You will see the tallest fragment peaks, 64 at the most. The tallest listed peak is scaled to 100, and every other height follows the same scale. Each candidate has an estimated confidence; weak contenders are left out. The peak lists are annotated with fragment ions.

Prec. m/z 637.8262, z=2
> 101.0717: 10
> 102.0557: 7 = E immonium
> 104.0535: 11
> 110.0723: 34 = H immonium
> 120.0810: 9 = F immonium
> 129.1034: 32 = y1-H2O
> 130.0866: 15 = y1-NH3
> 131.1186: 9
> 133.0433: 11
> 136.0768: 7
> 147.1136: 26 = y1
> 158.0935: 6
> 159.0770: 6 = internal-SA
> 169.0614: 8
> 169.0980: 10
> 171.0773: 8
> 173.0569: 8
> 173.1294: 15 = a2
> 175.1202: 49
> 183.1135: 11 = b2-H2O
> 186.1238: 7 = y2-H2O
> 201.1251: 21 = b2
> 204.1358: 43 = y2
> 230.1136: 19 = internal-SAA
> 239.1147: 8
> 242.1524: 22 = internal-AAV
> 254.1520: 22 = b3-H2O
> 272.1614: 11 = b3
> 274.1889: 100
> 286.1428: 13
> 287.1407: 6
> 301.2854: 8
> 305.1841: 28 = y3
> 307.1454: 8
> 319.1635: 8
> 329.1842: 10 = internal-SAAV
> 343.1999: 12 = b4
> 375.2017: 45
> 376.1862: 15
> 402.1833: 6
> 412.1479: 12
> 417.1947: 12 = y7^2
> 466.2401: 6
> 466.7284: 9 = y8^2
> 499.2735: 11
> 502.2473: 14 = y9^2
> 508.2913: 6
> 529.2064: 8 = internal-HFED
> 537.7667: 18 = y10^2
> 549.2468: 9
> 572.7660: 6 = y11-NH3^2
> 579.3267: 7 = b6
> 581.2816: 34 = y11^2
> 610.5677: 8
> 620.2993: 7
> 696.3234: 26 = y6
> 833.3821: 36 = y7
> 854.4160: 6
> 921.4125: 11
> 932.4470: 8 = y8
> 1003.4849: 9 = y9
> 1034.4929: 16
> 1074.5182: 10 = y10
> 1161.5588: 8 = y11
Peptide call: ISAAVHFEDTGK, high
Mods: none
Calculated monoisotopic mass: 1273.6303 Da
Backbone bonds with an ion: 9 of 11
Protein match: Collagenase 3 (MMP13, P45452)
Location: 382-393
Measured neutral mass: 1273.638 Da

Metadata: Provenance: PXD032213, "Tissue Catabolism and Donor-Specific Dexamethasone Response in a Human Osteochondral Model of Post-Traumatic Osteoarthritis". The sample originates from Homo sapiens. Recorded for this sample: material: explant culture medium; clinical group: normal (Collins grade 0-1); treatment: mechanical injury + TNF-alpha/IL-6/sIL-6R; dose: 60% strain impact; 25 ng/mL TNF-alpha + 50 ng/mL IL-6 + 250 ng/mL sIL-6R; time: pooled medium days 3-21; medium: low-glucose phenol red-free DMEM. The peptides result from digestion with trypsin. The instrument in this experiment was Q Exactive HF-X; ions were fragmented by HCD.